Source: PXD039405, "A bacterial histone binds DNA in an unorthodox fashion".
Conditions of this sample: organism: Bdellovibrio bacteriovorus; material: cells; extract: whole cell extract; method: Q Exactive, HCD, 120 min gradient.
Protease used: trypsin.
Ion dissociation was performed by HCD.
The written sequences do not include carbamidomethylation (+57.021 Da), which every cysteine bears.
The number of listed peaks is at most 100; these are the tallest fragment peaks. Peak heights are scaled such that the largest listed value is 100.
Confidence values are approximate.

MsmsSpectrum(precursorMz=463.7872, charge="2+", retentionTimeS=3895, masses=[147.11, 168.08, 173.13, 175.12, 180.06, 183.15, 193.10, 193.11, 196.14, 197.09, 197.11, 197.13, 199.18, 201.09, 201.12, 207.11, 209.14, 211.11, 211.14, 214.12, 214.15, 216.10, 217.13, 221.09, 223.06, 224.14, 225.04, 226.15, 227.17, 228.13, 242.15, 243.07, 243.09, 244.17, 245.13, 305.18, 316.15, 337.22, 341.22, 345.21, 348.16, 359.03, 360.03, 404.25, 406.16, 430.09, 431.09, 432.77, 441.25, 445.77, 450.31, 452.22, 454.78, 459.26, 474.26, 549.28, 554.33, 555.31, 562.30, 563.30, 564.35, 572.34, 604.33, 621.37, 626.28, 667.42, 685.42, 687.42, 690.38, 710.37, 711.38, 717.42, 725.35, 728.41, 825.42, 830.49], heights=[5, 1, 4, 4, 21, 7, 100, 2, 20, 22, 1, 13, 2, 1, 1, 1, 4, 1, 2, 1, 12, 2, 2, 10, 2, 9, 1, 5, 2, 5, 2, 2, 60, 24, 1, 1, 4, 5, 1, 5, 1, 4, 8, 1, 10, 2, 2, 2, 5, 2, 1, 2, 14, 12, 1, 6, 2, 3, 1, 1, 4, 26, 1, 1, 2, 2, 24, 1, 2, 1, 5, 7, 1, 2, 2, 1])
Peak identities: 147.11 -> y(1) +K, 244.17 -> y(2) +P, 345.21 -> y(3) +T, 459.26 -> y(4) +N, 572.34 -> y(5) +L, 685.42 -> y(6) +I, 242.15 -> b(2) +QI, 226.15 -> y(2)-H2O, 441.25 -> y(4)-H2O, 554.33 -> y(5)-H2O, 555.31 -> y(5)-NH3, 667.42 -> y(6)-H2O, 224.14 -> b(2)-H2O, 337.22 -> b(3)-H2O, 450.31 -> b(4)-H2O, 564.35 -> b(5)-H2O, 214.15 -> a(2), 454.78 -> prec-H2O++, 341.22 -> int(ILN)
Shortlist:
1. QIILNTPK (prob. 0.99)
Mods: none; Chemical formula: C42H75N11O12; Monoisotopic mass: 925.5597 Da; Precursor mass error: +0.2 ppm; Share of listed intensity explained: 30%; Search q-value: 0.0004; Protein: Polysaccharide biosynthesis protein (B9G79_10490, A0A1Z3N944); Residues: 299-306; Species: Bdellovibrio bacteriovorus; Observed mass: 925.560 Da; Residues the ladder does not order: Q1-I2